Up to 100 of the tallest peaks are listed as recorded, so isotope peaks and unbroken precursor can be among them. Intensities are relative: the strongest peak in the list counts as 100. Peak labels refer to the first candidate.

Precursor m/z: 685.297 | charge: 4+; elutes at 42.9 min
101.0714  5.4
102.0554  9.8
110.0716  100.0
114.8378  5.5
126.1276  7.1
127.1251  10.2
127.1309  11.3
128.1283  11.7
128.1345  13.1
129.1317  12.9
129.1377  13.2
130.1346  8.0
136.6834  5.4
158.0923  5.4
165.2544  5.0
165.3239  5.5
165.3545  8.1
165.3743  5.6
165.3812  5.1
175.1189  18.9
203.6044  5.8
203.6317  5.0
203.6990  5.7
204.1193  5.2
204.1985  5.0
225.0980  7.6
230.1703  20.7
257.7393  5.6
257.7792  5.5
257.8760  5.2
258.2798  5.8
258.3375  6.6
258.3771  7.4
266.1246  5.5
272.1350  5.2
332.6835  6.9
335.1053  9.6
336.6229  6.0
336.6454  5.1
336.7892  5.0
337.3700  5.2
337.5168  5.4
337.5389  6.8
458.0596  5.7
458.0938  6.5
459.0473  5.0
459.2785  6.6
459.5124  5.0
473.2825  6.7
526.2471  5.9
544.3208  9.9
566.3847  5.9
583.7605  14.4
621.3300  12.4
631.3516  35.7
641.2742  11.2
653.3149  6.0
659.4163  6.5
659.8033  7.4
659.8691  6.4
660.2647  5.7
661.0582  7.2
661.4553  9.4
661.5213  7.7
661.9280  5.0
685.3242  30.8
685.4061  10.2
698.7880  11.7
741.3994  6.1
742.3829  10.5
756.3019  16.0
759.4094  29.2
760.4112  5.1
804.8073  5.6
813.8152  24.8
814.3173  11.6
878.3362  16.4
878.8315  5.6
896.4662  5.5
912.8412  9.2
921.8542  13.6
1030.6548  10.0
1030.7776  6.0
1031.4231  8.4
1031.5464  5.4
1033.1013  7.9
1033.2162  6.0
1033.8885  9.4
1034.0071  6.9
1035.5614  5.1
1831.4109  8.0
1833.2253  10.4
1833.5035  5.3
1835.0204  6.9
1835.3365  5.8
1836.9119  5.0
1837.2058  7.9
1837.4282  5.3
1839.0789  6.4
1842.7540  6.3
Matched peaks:
| m/z | ion |
|---|---|
| 101.0714 | imm. Q |
| 102.0554 | imm. E |
| 110.0716 | imm. H |
| 126.1276 | tag reporter |
| 127.1251 | tag reporter |
| 127.1309 | tag reporter |
| 128.1283 | tag reporter |
| 128.1345 | tag reporter |
| 129.1317 | tag reporter |
| 129.1377 | tag reporter |
| 130.1346 | tag reporter |
| 158.0923 | y1-17 |
| 175.1189 | y1 |
| 225.0980 | int(SH) |
| 230.1703 | whole tag |
| 266.1246 | int(HQ) |
| 272.1350 | y2-17 |
| 332.6835 | b3^2 |
| 473.2825 | y4 |
| 526.2471 | b6^2 |
| 544.3208 | y5 |
| 583.7605 | b7^2 |
| 631.3516 | y6 |
| 641.2742 | b8^2 |
| 698.7880 | b9^2 |
| 741.3994 | y7-18 |
| 742.3829 | y7-17 |
| 756.3019 | b10^2 |
| 759.4094 | y7 |
| 760.4112 | y7 isotope |
| 804.8073 | b11-18^2 |
| 813.8152 | b11^2 |
| 814.3173 | b11^2 isotope |
| 878.3362 | b12^2 |
| 878.8315 | b12^2 isotope |
| 896.4662 | y8 |
| 912.8412 | b13-18^2 |
| 921.8542 | b13^2 |
Match: (tmt)-YRDEEEDDDDDESHQSALANR
Chance of being right: 99%
PTMs: a TMT 6/10/11-plex tag on the N-terminus | Chemical formula: C106[13C]4H165N32[15N]O49 | Explained intensity: 55% | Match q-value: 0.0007 | Protein: Phosphatase and actin regulator 4 (Phactr4, Q501J7) | Protein's organism: Mus musculus | Measured neutral mass: 2737.159 Da

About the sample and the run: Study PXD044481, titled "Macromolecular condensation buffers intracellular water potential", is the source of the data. The sample was obtained from Mus musculus. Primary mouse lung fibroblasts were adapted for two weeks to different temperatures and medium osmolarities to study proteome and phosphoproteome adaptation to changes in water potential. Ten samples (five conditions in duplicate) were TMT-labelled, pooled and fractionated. Conditions of this sample: material: primary lung fibroblasts; tmt channels: control, hypoosmotic, hyperosmotic, low temperature, high temperature (duplicates) mixed in one run. Cleavage enzyme: trypsin. Run on Q Exactive, fragmented with HCD.